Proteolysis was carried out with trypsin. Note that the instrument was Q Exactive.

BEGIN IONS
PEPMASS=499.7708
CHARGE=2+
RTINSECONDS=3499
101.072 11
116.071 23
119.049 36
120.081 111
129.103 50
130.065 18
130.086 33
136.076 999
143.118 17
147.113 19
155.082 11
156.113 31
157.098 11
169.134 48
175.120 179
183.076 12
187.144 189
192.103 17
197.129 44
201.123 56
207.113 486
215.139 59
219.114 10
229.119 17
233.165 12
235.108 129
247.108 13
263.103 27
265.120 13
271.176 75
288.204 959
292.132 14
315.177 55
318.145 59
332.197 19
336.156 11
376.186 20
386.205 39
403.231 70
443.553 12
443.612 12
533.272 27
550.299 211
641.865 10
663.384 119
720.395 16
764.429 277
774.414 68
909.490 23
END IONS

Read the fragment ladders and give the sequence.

Neutral precursor mass: 997.527 Da, from m/z 499.7708 at charge 2+.

y ladder from the C-terminus, baseline water + proton = 19.018:
y1 175.120: +156.102 = R
y2 288.204: +113.084 = L/I
y3 403.231: +115.027 = D
y4 550.299: +147.068 = F
y5 663.384: +113.085 = L/I
y6 764.429: +101.045 = T
Gap from the last y ion to MH+: 234.11 = a gap, perhaps A + Y, or F + S, or H + P

b series, N-terminal residue first, counted from a proton (1.007):
b2 235.108: +234.101 = a gap, perhaps A + Y, or F + S, or H + P
b3 336.156: +101.048 = T

Together the steps give <gap 234.101>TLFDLR, with each open stretch written as its mass. Mass does not tell L from I, so L stands for either.

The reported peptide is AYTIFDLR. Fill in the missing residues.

The gap of 234.101 is AY, calculated 234.100.
The peptide's calculated mass is 997.523 Da.

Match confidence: high
Labelled peaks: imm(F) 120.081 | imm(Y) 136.076 | y1 175.120 | int(TI-CO) 187.144 | int(TI-H2O) 197.129 | int(DL-CO) 201.123 | a2 207.113 | int(TI) 215.139 | int(DL) 229.119 | b2 235.108 | int(YT-H2O) 247.108 | int(FD) 263.103 | int(YT) 265.120 | y2-NH3 271.176 | y2 288.204 | b3-H2O 318.145 | y5^2 332.197 | b3 336.156 | int(IFD) 376.186 | y3-NH3 386.205 | y3 403.231 | y4-NH3 533.272 | y4 550.299 | y5 663.384 | y6 764.429 | y7-H2O 909.490